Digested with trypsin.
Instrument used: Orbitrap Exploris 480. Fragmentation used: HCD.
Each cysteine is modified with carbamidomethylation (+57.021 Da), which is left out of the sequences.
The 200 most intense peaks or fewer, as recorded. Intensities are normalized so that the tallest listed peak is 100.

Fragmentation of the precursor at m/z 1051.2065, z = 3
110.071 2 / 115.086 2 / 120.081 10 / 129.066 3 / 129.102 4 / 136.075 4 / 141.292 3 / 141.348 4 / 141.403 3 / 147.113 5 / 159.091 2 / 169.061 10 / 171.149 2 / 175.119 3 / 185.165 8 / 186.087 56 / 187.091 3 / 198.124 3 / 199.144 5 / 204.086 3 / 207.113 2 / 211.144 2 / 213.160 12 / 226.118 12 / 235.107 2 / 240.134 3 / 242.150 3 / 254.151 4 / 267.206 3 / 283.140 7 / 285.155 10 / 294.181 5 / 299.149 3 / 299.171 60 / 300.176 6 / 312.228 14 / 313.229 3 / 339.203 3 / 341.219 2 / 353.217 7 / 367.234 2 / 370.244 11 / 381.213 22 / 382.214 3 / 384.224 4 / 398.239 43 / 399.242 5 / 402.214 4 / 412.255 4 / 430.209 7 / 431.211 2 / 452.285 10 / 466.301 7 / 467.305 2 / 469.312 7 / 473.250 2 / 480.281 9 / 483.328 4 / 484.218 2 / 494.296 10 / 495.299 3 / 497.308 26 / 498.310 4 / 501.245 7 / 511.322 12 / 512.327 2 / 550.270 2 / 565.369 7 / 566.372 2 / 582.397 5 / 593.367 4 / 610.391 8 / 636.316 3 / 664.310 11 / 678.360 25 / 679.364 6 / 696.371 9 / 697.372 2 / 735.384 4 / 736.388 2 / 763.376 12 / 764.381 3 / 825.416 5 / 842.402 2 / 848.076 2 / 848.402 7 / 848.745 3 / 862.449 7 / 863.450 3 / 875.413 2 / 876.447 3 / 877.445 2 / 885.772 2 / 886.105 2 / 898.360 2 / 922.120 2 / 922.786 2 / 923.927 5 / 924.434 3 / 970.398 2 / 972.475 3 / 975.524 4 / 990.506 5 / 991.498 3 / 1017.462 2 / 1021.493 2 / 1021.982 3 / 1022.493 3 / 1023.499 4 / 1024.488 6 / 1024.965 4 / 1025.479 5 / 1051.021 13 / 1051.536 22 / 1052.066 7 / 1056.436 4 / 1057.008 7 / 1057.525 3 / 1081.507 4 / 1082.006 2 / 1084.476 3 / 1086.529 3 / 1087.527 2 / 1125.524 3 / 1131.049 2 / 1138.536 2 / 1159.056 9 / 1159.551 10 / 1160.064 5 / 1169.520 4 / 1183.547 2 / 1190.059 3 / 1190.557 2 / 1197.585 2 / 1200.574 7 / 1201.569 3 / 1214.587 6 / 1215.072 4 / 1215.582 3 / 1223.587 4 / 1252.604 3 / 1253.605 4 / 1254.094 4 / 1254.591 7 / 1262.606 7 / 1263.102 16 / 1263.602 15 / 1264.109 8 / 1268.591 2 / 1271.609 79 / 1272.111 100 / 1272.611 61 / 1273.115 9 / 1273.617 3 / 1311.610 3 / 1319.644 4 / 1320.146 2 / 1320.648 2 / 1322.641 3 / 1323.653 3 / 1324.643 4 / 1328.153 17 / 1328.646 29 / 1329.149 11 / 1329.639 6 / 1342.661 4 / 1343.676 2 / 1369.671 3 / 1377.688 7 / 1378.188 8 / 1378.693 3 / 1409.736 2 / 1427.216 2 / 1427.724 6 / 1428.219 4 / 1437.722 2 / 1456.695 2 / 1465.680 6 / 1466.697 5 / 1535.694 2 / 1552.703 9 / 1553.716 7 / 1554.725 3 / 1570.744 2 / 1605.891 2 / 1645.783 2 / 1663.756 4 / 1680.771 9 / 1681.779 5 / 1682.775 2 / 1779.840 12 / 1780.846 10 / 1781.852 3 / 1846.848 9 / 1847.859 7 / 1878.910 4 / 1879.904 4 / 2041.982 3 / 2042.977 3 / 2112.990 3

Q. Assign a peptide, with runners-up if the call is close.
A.
#1 GQLVVIPQGFAYVVQSHQNNFEW[Oxidation]ISFK | 90%

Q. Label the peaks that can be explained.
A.
y21++ 13C: 1272.111
y21++: 1271.609
y21++ 13C2: 1272.611
b3: 299.171
b2: 186.087
b4: 398.239
y22++ 13C: 1328.646
b5: 497.308
y5-H2O: 678.360
y3: 381.213
y22++: 1328.153
y21-NH3++: 1263.102
y21-NH3++ 13C: 1263.602
int. LVV: 312.228
y14: 1779.840
int. LV: 213.160
int. PQ: 226.118
y22++ 13C2: 1329.149
a4: 370.244
int. PQGFAY: 664.310
y4: 494.296
y19++ 13C: 1159.551
F immonium: 120.081
b2-NH3: 169.061
y14 13C: 1780.846
y19++: 1159.056
y12: 1552.703
y5: 696.371
y13: 1680.771
b5-NH3: 480.281
y21++ 13C3: 1273.115
b6: 610.391
y21-NH3++ 13C2: 1264.109
int. LV-CO: 185.165
y23++ 13C: 1378.188
y21-H2O++: 1262.606
int. PQGFA: 501.245
int. PQGF: 430.209
y23++: 1377.688
a5: 469.312
int. PQG: 283.140
y17++: 1057.008
y9: 1200.574
y12 13C: 1553.716
b3 13C: 300.176
y5-H2O 13C: 679.364
y11: 1465.680
y22++ 13C3: 1329.639
y24++ 13C: 1427.724
int. VV: 199.144
a6: 582.397
y2: 294.181
y13 13C: 1681.779
y1: 147.113
b4 13C: 399.242
y6: 825.416
b5 13C: 498.310
y15: 1878.910
b6-NH3: 593.367
Y immonium: 136.075
y15 13C: 1879.904
y13-NH3: 1663.756
y24++ 13C2: 1428.219
y1-H2O: 129.102
y22-NH3++: 1319.644
y7: 972.475
y12 13C2: 1554.725
y8: 1086.529
y9 13C: 1201.569
y23++ 13C2: 1378.693
int. IPQ: 339.203
y4 13C: 495.299
y3 13C: 382.214
y10-NH3: 1311.610
y16: 2041.982
y16 13C: 2042.977
b2 13C: 187.091
int. QL: 242.150
int. LVV 13C: 313.229
y14 13C2: 1781.852
int. PQ-CO: 198.124
int. QLV: 341.219
y22-NH3++ 13C: 1320.146
int. IP: 211.144
y24++: 1427.216
y9-NH3: 1183.547
y22-NH3++ 13C2: 1320.648
W immonium: 159.091
y13 13C2: 1682.775
int. AY-CO: 207.113
y16++: 1021.493
y12-NH3: 1535.694
int. VV-CO: 171.149
y5 13C: 697.372
int. PQGF 13C: 431.211
int. AY: 235.107
H immonium: 110.071
y8 13C: 1087.527

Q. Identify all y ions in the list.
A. y1, y2, y3, y4, y5, y6, y7, y8, y9, y11, y12, y13, y14, y15, y16, y17, y19, y21, y22, y23 and y24.

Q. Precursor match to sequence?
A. theoretical_mz=1051.2048; error=+1.6 ppm.

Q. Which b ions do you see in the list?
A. b2, b3, b4, b5 and b6.